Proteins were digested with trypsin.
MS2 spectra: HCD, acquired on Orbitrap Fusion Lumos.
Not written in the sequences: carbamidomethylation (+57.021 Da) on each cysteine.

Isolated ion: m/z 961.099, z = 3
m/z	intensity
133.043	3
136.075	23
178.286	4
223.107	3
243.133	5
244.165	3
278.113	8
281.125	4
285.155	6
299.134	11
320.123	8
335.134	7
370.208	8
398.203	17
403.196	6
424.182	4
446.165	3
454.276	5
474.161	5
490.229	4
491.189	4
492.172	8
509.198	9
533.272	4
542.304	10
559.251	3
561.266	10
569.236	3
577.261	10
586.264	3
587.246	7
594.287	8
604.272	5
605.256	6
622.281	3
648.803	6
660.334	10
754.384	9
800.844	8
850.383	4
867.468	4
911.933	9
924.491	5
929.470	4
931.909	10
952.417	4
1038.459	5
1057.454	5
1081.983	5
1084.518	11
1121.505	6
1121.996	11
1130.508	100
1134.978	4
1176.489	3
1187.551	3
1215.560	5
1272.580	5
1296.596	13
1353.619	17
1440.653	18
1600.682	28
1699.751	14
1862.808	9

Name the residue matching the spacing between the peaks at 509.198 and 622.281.
For a gap of 113.083, the match is leucine or isoleucine (L/I), with residue mass 113.084.

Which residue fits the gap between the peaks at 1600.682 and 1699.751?
With a residue mass of 99.068, valine (V) matches the gap of 99.069.

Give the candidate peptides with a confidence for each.
SSYNGLPSNVYVCSGPDCGLGNEHAVK, firm

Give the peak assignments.
imm(C(cam)) = 133.04, imm(Y) = 136.08, int(YN) = 278.11, int(PSN-H2O) = 281.13, int(NGL) = 285.16, int(PSN) = 299.13, b(3)-H2O = 320.12, int(YNG) = 335.13, int(PSNV) = 398.20, y(4) = 454.28, b(5)-H2O = 491.19, b(5)-NH3 = 492.17, b(5) = 509.20, int(PSNVY) = 561.27, a(6) = 594.29, b(6)-H2O = 604.27, b(6)-NH3 = 605.26, b(6) = 622.28, y(12)++ = 648.80, int(PSNVYV) = 660.33, y(7) = 754.38, y(15)++ = 800.84, y(16)++ = 850.38, y(8) = 867.47, y(9) = 924.49, y(17)++ = 931.91, y(19)++ = 1038.46, y(20)++ = 1081.98, y(10) = 1084.52, y(21)-H2O++ = 1121.51, y(21)-NH3++ = 1122.00, y(21)++ = 1130.51, y(23)++ = 1215.56, y(24)++ = 1272.58, y(12) = 1296.60, y(13) = 1353.62, y(14) = 1440.65, y(15) = 1600.68, y(16) = 1699.75, y(17) = 1862.81